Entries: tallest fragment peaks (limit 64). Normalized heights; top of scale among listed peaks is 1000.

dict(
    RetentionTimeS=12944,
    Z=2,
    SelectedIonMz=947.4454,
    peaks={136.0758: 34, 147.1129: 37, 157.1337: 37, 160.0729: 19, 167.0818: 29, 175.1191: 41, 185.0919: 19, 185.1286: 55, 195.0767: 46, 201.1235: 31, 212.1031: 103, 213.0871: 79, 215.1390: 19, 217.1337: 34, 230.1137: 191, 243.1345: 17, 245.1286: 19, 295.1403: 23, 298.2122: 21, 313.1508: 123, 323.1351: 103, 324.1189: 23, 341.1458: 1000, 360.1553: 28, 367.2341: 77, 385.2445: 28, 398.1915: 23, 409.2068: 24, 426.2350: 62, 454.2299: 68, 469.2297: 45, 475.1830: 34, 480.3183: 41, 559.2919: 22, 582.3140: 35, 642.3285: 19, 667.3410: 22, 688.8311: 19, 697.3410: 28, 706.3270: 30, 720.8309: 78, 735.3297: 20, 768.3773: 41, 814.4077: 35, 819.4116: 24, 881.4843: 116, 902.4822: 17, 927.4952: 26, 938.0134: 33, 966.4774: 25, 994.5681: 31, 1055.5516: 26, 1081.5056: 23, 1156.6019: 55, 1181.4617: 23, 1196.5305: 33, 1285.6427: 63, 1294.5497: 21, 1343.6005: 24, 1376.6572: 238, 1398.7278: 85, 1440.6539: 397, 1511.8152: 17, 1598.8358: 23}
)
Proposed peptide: [Delta:H(2)C(2)]-EGQIPFDDFLM[Oxidation]C[Nethylmaleimide]AIK, strong
Mass error: +3.9 ppm | Bond coverage: 11 of 14 | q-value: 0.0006 | Species: Drosophila melanogaster
Fragment ions: b3 (341.1458), y11 (1440.6539), y11-CH4SO (1376.6572), a3 (313.1508), b3-H2O (323.1351), b2 (213.0871), y11 2+ (720.8309), b4 (454.2299), a4 (426.2350), int AI (185.1286), b2-H2O (195.0767), int AI-CO (157.1337), y1 (147.1129), int PFDD (475.1830), int PF-CO (217.1337), y9 (1196.5305), y5 (706.3270), int PFD (360.1553), y7 (966.4774), y10 (1343.6005), y6 (819.4116), b3-NH3 (324.1189), y8 (1081.5056), y4 (559.2919), y11-CH4SO 2+ (688.8311), int PF (245.1286), y5-CH4SO (642.3285), a2 (185.0919), y7-CH4SO (902.4822)

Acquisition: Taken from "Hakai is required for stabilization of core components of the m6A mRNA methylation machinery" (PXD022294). Biological source: Drosophila melanogaster. Sample conditions: strain: S2R+; material: cells; genotype: control knockdown (lacZ dsRNA). The peptides come from proteins digested with trypsin. Acquisition details: instrument Q Exactive Plus, fragmentation HCD.